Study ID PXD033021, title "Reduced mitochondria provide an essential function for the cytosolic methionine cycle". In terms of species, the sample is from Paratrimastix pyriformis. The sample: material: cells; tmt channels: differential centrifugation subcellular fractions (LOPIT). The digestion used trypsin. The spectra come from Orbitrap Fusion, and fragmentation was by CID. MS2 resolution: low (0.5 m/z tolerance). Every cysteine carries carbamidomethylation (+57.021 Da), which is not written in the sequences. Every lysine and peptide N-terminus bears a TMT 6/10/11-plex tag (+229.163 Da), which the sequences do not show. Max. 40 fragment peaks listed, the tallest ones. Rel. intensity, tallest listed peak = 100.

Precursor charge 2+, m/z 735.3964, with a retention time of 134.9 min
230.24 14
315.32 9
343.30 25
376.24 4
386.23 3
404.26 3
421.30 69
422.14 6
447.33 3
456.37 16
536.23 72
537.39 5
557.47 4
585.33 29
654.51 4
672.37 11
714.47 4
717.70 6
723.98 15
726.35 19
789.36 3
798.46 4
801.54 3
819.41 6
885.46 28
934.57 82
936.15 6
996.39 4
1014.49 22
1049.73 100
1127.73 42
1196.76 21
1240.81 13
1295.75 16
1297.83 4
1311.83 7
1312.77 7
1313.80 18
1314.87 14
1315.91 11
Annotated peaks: {"421.30": "y3 +FVR", "536.23": "y4 +D", "798.46": "y6 +FD", "885.46": "y7 +S", "1014.49": "y8 +E", "1127.73": "y9 +I", "343.30": "b1 +L", "456.37": "b2 +I", "585.33": "b3 +E", "672.37": "b4 +S", "819.41": "b5 +F", "934.57": "b6 +D", "1049.73": "b7 +D", "1196.76": "b8 +F", "1295.75": "b9 +V", "404.26": "y3-17", "996.39": "y8-18", "654.51": "b4-18", "801.54": "b5-18", "315.32": "a1", "557.47": "a3", "726.35": "parent-18^2", "422.14": "y3 13C", "537.39": "y4 13C"}
Leading candidate: LIESFDDFVR
Confidence: 99%
Modifications: only the fixed ones
Elemental formula: C65[13C]4H105N14[15N]O20
Intensity explained: 82%
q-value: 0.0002
Source protein: Eukaryotic translation initiation factor 4G (PAPYR_1561, A0ABQ8URW8)
Species: Paratrimastix pyriformis
Observed mass: 1468.778 Da
Order not fixed by the main ion series: none